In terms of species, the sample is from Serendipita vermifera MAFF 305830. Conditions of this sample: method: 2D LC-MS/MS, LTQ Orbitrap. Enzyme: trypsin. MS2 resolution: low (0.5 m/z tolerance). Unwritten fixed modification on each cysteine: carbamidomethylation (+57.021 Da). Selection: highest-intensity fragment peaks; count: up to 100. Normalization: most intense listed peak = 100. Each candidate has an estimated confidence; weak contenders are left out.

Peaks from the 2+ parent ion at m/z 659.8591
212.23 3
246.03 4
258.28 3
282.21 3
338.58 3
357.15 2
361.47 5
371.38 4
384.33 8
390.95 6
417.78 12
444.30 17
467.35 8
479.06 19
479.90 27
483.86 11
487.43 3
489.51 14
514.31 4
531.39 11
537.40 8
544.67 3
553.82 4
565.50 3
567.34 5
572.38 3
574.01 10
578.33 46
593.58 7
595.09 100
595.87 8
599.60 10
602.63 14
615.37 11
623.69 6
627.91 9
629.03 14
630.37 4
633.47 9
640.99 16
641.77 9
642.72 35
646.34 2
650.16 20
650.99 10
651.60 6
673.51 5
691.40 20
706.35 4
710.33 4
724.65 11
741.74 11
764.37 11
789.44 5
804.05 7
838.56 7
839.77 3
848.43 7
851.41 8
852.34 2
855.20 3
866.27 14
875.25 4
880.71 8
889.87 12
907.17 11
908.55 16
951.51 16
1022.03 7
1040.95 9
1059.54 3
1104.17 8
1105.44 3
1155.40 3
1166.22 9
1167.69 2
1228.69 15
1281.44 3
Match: TLDNALLNLGM[Oxidation]K, probability 0.95
Mass error: +5.6 ppm
Matched intensity: 15%
Cleavages seen: 3 of 11
Protein's organism: Serendipita vermifera
Measured neutral mass: 1317.704 Da
Assigned peaks:
m/z 444.30: b4+
m/z 487.43: a5+
m/z 578.33: y5+
m/z 673.51: y6-H2O+
m/z 691.40: y6+
m/z 838.56: b8-NH3+
m/z 951.51: b9-NH3+